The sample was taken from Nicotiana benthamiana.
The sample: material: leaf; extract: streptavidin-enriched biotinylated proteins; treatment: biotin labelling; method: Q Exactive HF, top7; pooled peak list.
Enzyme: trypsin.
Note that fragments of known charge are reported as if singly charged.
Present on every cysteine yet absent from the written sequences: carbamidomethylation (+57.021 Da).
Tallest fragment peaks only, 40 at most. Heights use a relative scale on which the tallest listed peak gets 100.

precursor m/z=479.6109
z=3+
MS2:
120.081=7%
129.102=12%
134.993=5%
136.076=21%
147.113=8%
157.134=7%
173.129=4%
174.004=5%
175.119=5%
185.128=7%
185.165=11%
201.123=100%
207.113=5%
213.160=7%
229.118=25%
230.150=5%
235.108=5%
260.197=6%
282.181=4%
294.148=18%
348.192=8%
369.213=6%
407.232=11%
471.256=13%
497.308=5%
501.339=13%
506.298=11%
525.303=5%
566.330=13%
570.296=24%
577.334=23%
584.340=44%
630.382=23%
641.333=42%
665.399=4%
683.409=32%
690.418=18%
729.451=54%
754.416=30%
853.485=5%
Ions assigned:
- y1-H2O, 129.102
- immonium Y, 136.076
- y1, 147.113
- internal AI-CO, 157.134
- internal AI, 185.128
- internal IV-CO, 185.165
- internal AY-CO, 207.113
- internal IV, 213.160
- y2-CH4SO, 230.150
- internal AY, 235.108
- internal PAI, 282.181
- y2, 294.148
- internal IAY, 348.192
- internal SPAI, 369.213
- y3, 407.232
- b5, 471.256
- y4-CH4SO, 506.298
- b6-H2O, 566.330
- y4, 570.296
- y5-CH4SO, 577.334
- b6, 584.340
- y5, 641.333
- b7-H2O, 665.399
- b7, 683.409
- y6-CH4SO, 690.418
- y6, 754.416
- y7, 853.485
Possible identities:
  SKSPAIVIAYLM[Oxidation]K: very high
Mods: oxidation on M12 | Elemental formula: C66H113N15O18S | Mass error: -0.0 ppm | Backbone bonds with an ion: 8 of 12 | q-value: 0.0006 | Neutral mass: 1435.811 Da